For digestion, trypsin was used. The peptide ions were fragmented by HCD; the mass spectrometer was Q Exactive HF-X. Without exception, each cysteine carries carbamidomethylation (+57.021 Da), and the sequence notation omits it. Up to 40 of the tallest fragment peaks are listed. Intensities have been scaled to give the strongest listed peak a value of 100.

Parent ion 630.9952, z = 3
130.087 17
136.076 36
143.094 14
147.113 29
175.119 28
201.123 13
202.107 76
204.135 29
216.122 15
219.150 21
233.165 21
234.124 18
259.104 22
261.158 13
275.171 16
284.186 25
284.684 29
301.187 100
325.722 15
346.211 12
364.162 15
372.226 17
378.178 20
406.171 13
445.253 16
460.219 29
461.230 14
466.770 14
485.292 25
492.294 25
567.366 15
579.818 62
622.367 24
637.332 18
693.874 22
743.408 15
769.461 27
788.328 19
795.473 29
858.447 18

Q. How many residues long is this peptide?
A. Residues: 18.

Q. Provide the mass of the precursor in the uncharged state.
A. 1889.964 Da, i.e. (m/z − 1.00728) × 3.

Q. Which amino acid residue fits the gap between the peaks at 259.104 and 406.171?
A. The distance between the peaks is 147.067, which fits the residue mass of phenylalanine (F), 147.068.

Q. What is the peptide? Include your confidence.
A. GSNFVLDPEHPNVLAPGK
Match probability: 0.99
Alternative assignments: none in contention

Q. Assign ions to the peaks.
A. 301.187 -> y3, 579.818 -> y11^2+, 795.473 -> y8, 204.135 -> y2, 147.113 -> y1, 693.874 -> y13^2+, 259.104 -> b3, 378.178 -> a4, 637.332 -> y12^2+, 130.087 -> y1-17, 372.226 -> y4, 364.162 -> internal PEH, 743.408 -> y14^2+, 466.770 -> y9^2+, 406.171 -> b4